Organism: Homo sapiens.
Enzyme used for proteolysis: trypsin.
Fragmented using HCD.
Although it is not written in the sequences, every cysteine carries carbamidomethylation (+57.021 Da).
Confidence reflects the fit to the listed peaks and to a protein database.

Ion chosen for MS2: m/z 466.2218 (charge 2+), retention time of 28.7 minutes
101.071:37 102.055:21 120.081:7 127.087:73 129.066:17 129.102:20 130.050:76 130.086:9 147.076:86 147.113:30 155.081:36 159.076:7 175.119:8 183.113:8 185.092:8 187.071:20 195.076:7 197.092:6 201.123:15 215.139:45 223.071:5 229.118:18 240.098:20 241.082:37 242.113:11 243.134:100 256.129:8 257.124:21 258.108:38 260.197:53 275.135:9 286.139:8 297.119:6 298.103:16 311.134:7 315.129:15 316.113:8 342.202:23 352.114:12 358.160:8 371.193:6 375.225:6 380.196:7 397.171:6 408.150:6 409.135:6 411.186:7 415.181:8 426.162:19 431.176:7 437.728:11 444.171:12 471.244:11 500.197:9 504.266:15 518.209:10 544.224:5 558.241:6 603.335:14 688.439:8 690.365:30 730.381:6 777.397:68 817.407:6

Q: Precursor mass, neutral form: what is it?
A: That works out to 930.429 Da: (m/z − 1.00728) × 2.

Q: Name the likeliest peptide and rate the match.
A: EGEDLIQQ (prob. 90%)

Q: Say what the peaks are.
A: y1 147.08, y1-NH3 130.05, y2-NH3 258.11, imm(Q) 101.07, DLI internal 342.20, y2-H2O 257.12, a1 102.06, b2 187.07, y1-H2O 129.07, b3-H2O 298.10, EDLI internal 471.24, y2 275.14, b3 316.11, EDL internal 358.16, GEDL internal 415.18, a2 159.08, y3-NH3 371.19, b5 544.22

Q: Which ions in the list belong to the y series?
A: y1 and y2.